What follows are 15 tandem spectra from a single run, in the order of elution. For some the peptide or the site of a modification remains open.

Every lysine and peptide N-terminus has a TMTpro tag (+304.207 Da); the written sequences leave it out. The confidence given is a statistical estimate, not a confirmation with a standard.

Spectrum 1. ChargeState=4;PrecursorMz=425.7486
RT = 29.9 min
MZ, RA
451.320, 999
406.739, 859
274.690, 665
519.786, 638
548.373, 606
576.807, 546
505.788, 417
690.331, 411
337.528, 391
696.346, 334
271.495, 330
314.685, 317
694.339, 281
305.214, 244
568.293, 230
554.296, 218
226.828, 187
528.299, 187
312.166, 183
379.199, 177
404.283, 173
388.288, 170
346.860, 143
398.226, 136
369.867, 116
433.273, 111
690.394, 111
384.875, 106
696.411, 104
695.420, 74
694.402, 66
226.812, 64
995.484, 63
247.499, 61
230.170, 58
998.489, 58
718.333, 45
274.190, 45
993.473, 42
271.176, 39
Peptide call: VHRDPENPK - 99%
Calculated monoisotopic mass: 1698.9662 Da; Intensity explained: 57%; Bonds covered: 6 of 8; Protein: Aspartate-semialdehyde dehydrogenase (asd, Q6MQI2); Neutral mass: 1698.965 Da; Stretches of unproven order: R3-D4, P5-E6
Annotation: b2^2 (271.176) | b4^3 (271.495) | y2^2 (274.690) | tag ion (305.214) | b6^3 (346.860) | b7^3 (384.875) | b4-NH3^2 (398.226) | b1 (404.283) | b4^2 (406.739) | y1 (451.320) | b6^2 (519.786) | y2 (548.373) | b7-NH3^2 (568.293) | b7^2 (576.807)

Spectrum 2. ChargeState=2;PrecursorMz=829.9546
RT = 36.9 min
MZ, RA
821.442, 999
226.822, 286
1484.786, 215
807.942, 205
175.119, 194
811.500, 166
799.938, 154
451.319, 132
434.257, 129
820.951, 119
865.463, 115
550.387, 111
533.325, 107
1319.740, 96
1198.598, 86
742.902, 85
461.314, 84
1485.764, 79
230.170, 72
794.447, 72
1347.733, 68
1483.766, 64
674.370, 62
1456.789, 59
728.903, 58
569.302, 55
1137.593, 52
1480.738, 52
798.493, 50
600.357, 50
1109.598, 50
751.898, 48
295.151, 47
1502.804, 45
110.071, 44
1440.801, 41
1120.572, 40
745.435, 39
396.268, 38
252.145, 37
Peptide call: RGFEGGQTPLHR - 90%
Calculated monoisotopic mass: 1657.8973 Da; Intensity explained: 56%; Bonds covered: 5 of 11; Protein: Large ribosomal subunit protein uL15 (rplO, Q6MJ31); Neutral mass: 1657.895 Da; Stretches of unproven order: G2-E4, G5-T8, P9-L10
Annotation: immonium H (110.071) | y1 (175.119) | y2-NH3 (295.151) | b1 (461.314) | b8^2 (569.302) | b10^2 (674.370) | b11^2 (742.902) | b4 (794.447) | p-H2O^2 (820.951) | p-NH3^2 (821.442) | y8 (865.463) | a8 (1109.598) | b8-NH3 (1120.572) | b8 (1137.593) | y11 (1198.598) | a10 (1319.740) | b10 (1347.733) | a11 (1456.789) | b11 (1484.786)

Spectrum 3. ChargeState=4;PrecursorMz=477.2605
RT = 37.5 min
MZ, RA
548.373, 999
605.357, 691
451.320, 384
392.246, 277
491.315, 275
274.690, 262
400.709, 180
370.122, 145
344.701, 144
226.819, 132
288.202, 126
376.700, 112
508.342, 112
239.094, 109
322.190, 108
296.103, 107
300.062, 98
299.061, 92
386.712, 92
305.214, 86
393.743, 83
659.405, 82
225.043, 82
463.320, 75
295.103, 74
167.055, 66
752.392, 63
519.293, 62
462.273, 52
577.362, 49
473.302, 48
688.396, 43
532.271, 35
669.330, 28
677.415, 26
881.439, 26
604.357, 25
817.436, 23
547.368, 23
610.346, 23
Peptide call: LRPDHNLSHEDIR - 90%
Calculated monoisotopic mass: 1905.0141 Da; Intensity explained: 9%; Bonds covered: 6 of 12; Protein: AroE protein (aroE, Q6MMW5); Neutral mass: 1905.013 Da; Stretches of unproven order: L1-D4, L7-S8, E10-D11, I12-R13
Annotation: y2 (288.202) | tag ion (305.214) | b4^2 (393.743) | b5^2 (462.273) | b6^2 (519.293) | y4 (532.271) | b8-H2O^2 (610.346) | y5 (669.330)
Apparently also in the isolation window: SVNM[Oxidation]EPK (3+, m/z 476.94): y1 (451.320) | b2 (491.315) | y2 (548.373) | b3 (605.357) | y3 (677.415) | b4 (752.392) | b5 (881.439)

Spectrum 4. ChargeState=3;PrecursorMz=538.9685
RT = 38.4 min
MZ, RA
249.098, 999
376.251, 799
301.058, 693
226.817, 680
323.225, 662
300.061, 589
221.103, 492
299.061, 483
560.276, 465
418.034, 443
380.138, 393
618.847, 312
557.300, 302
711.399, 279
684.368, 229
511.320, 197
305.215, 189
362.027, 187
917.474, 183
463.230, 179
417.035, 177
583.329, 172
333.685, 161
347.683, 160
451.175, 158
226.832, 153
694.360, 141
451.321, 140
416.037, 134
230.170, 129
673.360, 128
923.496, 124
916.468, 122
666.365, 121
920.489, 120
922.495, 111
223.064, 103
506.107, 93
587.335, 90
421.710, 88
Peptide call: HDHPIMEK - 80%
Neutral mass: 1613.884 Da
Annotation: tag ion (305.215) | b3^2 (347.683) | y1 (451.321) | b2 (557.300) | a3 (666.365) | b3 (694.360) | y3 (711.399)

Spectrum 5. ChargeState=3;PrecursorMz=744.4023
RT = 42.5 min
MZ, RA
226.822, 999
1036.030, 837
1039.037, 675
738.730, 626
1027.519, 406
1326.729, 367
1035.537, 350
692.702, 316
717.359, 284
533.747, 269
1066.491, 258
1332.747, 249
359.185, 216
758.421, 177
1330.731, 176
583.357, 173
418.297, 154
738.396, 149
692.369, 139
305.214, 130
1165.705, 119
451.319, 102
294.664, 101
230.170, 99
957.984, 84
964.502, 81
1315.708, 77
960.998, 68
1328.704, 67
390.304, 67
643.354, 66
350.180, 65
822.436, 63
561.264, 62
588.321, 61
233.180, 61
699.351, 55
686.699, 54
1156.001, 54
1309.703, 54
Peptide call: IAKEDYADEQRER - 90%
Calculated monoisotopic mass: 2230.1839 Da; Intensity explained: 33%; Bonds covered: 4 of 12; Protein: Uncharacterized protein (Bd3304, Q6MI66); Neutral mass: 2230.185 Da; Stretches of unproven order: A2-D5, Y6-D8, Q10-R13
Annotation: y4^2 (294.664) | tag ion (305.214) | y5-H2O^2 (350.180) | y5^2 (359.185) | a1 (390.304) | b1 (418.297) | y8^2 (533.747) | b5^2 (583.357) | y4 (588.321) | y5-H2O (699.351) | y5 (717.359) | p-H2O^3 (738.396) | p-NH3^3 (738.730) | b9^2 (822.436) | y8 (1066.491) | b5 (1165.705)

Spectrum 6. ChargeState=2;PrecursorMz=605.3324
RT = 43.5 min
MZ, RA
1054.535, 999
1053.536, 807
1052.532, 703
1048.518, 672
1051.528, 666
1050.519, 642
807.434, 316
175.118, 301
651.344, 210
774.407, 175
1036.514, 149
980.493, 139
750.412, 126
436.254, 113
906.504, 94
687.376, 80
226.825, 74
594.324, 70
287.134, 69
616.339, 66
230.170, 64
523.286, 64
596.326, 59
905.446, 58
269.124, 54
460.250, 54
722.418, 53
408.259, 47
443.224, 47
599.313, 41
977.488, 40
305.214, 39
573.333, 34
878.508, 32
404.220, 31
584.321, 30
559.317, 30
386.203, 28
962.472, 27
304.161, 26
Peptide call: MSAGVGVER - 99%
Calculated monoisotopic mass: 1208.6508 Da; Intensity explained: 29%; Bonds covered: 8 of 8; Protein: Large ribosomal subunit protein bL19 (rplS, Q6ML99); Neutral mass: 1208.650 Da; Stretches of unproven order: none
Annotation: y1 (175.118) | y2-NH3 (287.134) | y2 (304.161) | tag ion (305.214) | y3-NH3 (386.203) | a1 (408.259) | b1 (436.254) | y4-NH3 (443.224) | y4 (460.250) | b2 (523.286) | y5 (559.317) | b3 (594.324) | p-H2O^2 (596.326) | y6-NH3 (599.313) | y6 (616.339) | b4 (651.344) | y7 (687.376) | a5 (722.418) | b5 (750.412) | y8 (774.407) | b6 (807.434) | a7 (878.508) | b7 (906.504)

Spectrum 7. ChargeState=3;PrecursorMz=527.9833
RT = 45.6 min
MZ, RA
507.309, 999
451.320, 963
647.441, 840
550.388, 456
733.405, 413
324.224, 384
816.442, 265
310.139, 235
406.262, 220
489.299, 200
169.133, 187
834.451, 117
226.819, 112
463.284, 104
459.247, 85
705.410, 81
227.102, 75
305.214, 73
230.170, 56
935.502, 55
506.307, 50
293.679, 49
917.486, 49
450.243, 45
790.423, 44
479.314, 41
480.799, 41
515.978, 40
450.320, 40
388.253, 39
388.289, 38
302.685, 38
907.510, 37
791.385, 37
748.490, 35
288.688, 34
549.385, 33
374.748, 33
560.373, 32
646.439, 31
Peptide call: TTPETTPVK - 99%
Calculated monoisotopic mass: 1580.9271 Da; Intensity explained: 80%; Bonds covered: 7 of 8; Protein: TIGR03545 family protein (Bd2946, Q6MJ40); Neutral mass: 1580.928 Da; Stretches of unproven order: P3-E4
Annotation: PE internal (227.102) | tag ion (305.214) | y3^2 (324.224) | y4^2 (374.748) | b1 (406.262) | y1 (451.320) | a2 (479.314) | b2-H2O (489.299) | b2 (507.309) | y2 (550.388) | y3 (647.441) | a4 (705.410) | b4 (733.405) | y4 (748.490) | b5-H2O (816.442) | b5 (834.451) | a6 (907.510) | b6-H2O (917.486) | b6 (935.502)

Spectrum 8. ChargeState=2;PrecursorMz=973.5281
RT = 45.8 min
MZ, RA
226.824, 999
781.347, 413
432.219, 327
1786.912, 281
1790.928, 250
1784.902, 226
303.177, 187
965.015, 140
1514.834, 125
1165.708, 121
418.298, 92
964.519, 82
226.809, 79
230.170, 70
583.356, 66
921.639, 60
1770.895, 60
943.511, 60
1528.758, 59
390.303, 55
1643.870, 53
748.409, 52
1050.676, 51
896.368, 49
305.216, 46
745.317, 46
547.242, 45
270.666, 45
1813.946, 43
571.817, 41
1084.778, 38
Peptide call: IAKEDYADEQR - 99%
Calculated monoisotopic mass: 1945.0402 Da; Intensity explained: 46%; Bonds covered: 7 of 10; Protein: Uncharacterized protein (Bd3304, Q6MI66); Neutral mass: 1945.042 Da; Stretches of unproven order: A2-K3, Y6-A7, Q10-R11
Annotation: y2 (303.177) | tag ion (305.216) | a1 (390.303) | b1 (418.298) | y3 (432.219) | y4 (547.242) | b5^2 (583.356) | y6 (781.347) | y7 (896.368) | b3 (921.639) | p-H2O^2 (964.519) | p-NH3^2 (965.015) | b4 (1050.676) | b5 (1165.708) | b8 (1514.834) | y10 (1528.758) | b9 (1643.870)

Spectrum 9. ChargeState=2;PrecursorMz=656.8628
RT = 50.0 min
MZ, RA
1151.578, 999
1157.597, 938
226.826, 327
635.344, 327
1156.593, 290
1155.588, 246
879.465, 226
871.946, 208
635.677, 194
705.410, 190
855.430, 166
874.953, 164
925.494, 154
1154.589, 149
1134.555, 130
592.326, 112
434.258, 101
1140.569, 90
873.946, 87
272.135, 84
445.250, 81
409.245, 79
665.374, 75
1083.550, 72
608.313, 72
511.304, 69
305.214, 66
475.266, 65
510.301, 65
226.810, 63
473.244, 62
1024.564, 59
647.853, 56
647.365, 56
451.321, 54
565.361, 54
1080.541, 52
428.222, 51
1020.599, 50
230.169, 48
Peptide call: ESALYGVGGR - 99%
Calculated monoisotopic mass: 1311.7108 Da; Intensity explained: 19%; Bonds covered: 6 of 9; Protein: Polysaccharide chain length determinant N-terminal domain-containing protein (Bd3280, Q6MI89); Neutral mass: 1311.711 Da; Stretches of unproven order: S2-A3, G8-R10
Annotation: y3-NH3 (272.135) | tag ion (305.214) | y5-NH3 (428.222) | b1 (434.258) | y5 (445.250) | b3 (592.326) | y6 (608.313) | p-H2O^2 (647.853) | b4 (705.410) | y9 (879.465) | b6 (925.494) | b7 (1024.564)

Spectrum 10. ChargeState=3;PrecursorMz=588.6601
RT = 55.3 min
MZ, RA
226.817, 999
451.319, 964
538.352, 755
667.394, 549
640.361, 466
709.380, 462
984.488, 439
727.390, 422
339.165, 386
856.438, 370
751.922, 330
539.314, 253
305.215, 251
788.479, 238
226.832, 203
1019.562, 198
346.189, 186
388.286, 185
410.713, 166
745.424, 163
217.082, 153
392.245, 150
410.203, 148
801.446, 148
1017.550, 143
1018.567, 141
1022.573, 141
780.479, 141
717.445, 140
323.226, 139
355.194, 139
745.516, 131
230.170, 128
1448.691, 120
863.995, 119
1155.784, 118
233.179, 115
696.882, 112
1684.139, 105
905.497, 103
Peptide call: SFTSEQIESK - 99%
Calculated monoisotopic mass: 1762.9598 Da; Intensity explained: 52%; Bonds covered: 9 of 9; Protein: ABC transporter ATP-binding protein (Bd1529, Q6MMU4); Neutral mass: 1762.958 Da; Stretches of unproven order: none
Annotation: SE internal (217.082) | tag ion (305.215) | b1 (392.245) | y1 (451.319) | y2 (538.352) | b2 (539.314) | b3 (640.361) | y3 (667.394) | b4-H2O (709.380) | b4 (727.390) | y4 (780.479) | b5 (856.438) | b6 (984.488) | y6-H2O (1019.562)

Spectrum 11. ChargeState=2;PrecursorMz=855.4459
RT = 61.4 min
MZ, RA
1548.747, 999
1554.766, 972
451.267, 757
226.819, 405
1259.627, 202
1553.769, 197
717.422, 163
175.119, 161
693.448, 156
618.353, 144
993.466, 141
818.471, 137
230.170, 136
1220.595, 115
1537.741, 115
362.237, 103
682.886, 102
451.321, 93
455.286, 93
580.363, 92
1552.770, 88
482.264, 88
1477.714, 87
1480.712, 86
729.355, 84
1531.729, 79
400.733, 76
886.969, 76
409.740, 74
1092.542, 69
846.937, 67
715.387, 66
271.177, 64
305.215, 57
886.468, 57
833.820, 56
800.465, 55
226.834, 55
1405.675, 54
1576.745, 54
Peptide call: GQQVTYYDYIR - 99%
Calculated monoisotopic mass: 1708.8745 Da; Intensity explained: 35%; Bonds covered: 8 of 10; Protein: YARHG domain-containing protein (Bd2480, Q6MKC2); Neutral mass: 1708.877 Da; Stretches of unproven order: Y7-D8, Y9-I10
Annotation: y1 (175.119) | y2-NH3 (271.177) | tag ion (305.215) | b1 (362.237) | y3 (451.267) | b3 (618.353) | b4 (717.422) | y5 (729.355) | b5-H2O (800.465) | b5 (818.471) | p-NH3^2 (846.937) | y7 (993.466) | y8 (1092.542) | y9 (1220.595) | b8 (1259.627)

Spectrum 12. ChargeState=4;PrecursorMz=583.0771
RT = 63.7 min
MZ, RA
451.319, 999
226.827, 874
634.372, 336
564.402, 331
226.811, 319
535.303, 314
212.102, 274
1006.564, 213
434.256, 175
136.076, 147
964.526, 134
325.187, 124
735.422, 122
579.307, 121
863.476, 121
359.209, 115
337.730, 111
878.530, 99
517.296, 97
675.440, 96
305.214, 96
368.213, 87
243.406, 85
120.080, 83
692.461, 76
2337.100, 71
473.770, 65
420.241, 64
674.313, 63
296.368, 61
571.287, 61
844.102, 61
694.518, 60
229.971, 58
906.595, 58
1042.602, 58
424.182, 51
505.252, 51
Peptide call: ETVTQTPNIYGEQIK - 99%
Calculated monoisotopic mass: 2328.2822 Da; Intensity explained: 57%; Bonds covered: 10 of 14; Protein: Penicillin-binding protein (Bd2460, Q6MKD9); Neutral mass: 2328.279 Da; Stretches of unproven order: P7-Y10, G11-E12
Annotation: immonium Y (136.076) | PN internal (212.102) | tag ion (305.214) | PNI internal (325.187) | b1 (434.256) | y1 (451.319) | b2-H2O (517.296) | b2 (535.303) | y2 (564.402) | b3 (634.372) | PNIYGE internal (674.313) | y3-NH3 (675.440) | y3 (692.461) | b4 (735.422) | b5 (863.476) | y5 (878.530) | b6 (964.526)

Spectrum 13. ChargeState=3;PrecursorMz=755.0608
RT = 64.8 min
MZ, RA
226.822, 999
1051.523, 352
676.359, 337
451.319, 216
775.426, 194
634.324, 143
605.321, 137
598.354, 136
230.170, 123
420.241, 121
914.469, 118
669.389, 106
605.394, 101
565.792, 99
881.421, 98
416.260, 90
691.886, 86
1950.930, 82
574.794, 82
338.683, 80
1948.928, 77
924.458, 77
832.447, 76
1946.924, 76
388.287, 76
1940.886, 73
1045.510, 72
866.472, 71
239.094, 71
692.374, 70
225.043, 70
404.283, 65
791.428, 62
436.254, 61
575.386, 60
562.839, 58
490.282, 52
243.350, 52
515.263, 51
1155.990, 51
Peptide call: MMGAADEEKFEVAAR - 90%
Calculated monoisotopic mass: 2262.1634 Da; Intensity explained: 13%; Bonds covered: 5 of 14; Protein: UvrABC system protein C (uvrC, Q6MKS2); Neutral mass: 2262.161 Da; Stretches of unproven order: M2-D6, F10-E11, V12-R15
Annotation: y4 (416.260) | b1 (436.254) | y7^2 (562.839) | y9^2 (691.886) | y6 (692.374) | b6 (881.421) | y14^2 (914.469) | b11^2 (924.458)

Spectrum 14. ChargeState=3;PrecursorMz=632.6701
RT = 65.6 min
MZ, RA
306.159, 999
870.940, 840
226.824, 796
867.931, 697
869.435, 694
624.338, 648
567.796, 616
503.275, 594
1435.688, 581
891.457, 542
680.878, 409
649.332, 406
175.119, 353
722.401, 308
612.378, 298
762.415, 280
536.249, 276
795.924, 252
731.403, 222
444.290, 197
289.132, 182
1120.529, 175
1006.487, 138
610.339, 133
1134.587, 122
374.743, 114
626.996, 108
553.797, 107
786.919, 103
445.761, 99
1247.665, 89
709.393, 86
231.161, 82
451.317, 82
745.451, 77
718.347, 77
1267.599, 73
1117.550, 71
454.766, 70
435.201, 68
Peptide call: RPAFNDEIITEMR - 99%
Calculated monoisotopic mass: 1894.9896 Da; Intensity explained: 68%; Bonds covered: 11 of 12; Protein: Uncharacterized protein (Bd0183, Q6MRA8); Neutral mass: 1894.988 Da; Stretches of unproven order: P2-A3
Annotation: y1 (175.119) | b1^2 (231.161) | y2-NH3 (289.132) | y2 (306.159) | y3 (435.201) | b5^2 (445.761) | b6^2 (503.275) | y4 (536.249) | b7^2 (567.796) | b3-NH3 (612.378) | b8^2 (624.338) | p-NH3^3 (626.996) | y5 (649.332) | b9^2 (680.878) | y12^2 (718.347) | b10-H2O^2 (722.401) | b10^2 (731.403) | y6 (762.415) | b11-H2O^2 (786.919) | b11^2 (795.924) | y7 (891.457) | y8 (1006.487) | b7-NH3 (1117.550) | y9 (1120.529) | b7 (1134.587) | b8 (1247.665) | y10 (1267.599) | y12 (1435.688)

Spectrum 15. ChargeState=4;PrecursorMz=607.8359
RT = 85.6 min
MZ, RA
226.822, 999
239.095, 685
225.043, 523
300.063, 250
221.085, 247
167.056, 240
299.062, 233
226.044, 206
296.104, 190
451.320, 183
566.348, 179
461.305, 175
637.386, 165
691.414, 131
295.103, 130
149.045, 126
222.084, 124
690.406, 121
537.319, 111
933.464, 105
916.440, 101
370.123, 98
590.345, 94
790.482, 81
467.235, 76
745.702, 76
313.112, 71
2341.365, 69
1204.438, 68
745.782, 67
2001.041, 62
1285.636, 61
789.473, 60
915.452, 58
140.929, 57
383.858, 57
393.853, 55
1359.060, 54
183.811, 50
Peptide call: GVENDGGLDAGLIYLADK - 90%
Calculated monoisotopic mass: 2427.3143 Da; Intensity explained: 16%; Bonds covered: 6 of 17; Protein: Uncharacterized protein (Bd2212, Q6ML11); Neutral mass: 2427.314 Da; Stretches of unproven order: G1-V2, N4-G7, L8-L15
Annotation: y1 (451.320) | b2 (461.305) | y2 (566.348) | b3 (590.345) | y3 (637.386) | b7-H2O (915.452) | b7-NH3 (916.440) | b7 (933.464)

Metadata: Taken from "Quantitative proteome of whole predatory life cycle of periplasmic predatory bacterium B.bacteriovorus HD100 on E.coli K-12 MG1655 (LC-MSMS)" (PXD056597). Sample source (organism): Bdellovibrio bacteriovorus HD100. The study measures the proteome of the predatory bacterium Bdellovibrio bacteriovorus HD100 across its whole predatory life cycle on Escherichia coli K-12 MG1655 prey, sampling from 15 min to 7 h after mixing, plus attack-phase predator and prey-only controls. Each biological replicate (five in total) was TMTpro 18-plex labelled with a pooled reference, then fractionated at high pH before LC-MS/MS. The protease used was trypsin. The data come from Orbitrap Fusion Lumos.